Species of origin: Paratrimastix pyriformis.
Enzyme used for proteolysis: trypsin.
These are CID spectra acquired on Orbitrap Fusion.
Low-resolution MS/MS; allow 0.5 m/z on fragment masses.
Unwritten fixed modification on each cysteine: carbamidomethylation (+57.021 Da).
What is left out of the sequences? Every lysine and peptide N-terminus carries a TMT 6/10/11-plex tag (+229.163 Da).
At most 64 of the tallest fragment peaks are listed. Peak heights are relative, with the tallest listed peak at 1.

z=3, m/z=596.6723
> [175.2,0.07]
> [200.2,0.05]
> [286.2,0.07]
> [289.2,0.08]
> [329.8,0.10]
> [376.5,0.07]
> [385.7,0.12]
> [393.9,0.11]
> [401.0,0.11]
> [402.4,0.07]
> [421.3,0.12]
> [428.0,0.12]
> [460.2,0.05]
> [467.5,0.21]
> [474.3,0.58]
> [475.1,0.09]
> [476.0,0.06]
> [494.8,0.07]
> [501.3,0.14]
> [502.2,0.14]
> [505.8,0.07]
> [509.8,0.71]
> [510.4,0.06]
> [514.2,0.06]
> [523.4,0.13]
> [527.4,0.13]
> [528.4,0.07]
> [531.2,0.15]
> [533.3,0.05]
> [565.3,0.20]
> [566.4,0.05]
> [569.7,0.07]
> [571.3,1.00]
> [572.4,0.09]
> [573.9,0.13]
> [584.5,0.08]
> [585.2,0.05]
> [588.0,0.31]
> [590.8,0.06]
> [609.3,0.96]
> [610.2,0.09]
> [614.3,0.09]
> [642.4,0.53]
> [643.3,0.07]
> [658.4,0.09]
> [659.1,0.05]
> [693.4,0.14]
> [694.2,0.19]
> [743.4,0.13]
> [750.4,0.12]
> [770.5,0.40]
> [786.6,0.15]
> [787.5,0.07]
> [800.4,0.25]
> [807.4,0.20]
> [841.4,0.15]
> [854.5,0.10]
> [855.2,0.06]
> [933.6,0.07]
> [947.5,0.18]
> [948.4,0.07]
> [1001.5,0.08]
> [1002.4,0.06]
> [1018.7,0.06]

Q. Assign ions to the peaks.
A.
  175.2 y1 +R
  474.3 y3 +LW
  571.3 y4 +P
  286.2 y4++
  642.4 y5 +A
  770.5 y6 +Q
  385.7 y6++
  841.4 y7 +A
  421.3 y7++
  494.8 y8++ +F
  523.4 y9++ +G
  588.0 y10++ +E
  501.3 b3 +TGL
  614.3 b4 +L
  743.4 b5 +E
  800.4 b6 +G
  947.5 b7 +F
  1018.7 b8 +A
  509.8 b8++
  573.9 b9++ +Q
  609.3 b10++ +A
  658.4 b11++ +P
  807.4 b13++ +LW
  475.1 y3 M+1
  572.4 y4 M+1
  643.3 y5 M+1
  948.4 b7 M+1

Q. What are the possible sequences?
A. TGLLEGFAQAPLWR (confidence 0.99)

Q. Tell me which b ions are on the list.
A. b3, b4, b5, b6, b7, b8, b9, b10, b11 and b13.

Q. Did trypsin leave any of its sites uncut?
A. None present.

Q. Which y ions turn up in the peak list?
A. y1, y3, y4, y5, y6, y7, y8, y9 and y10.

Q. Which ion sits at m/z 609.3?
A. m/z 609.3 is identified as b10++, representing the first 10 residues (TGLLEGFAQA), charge 2+.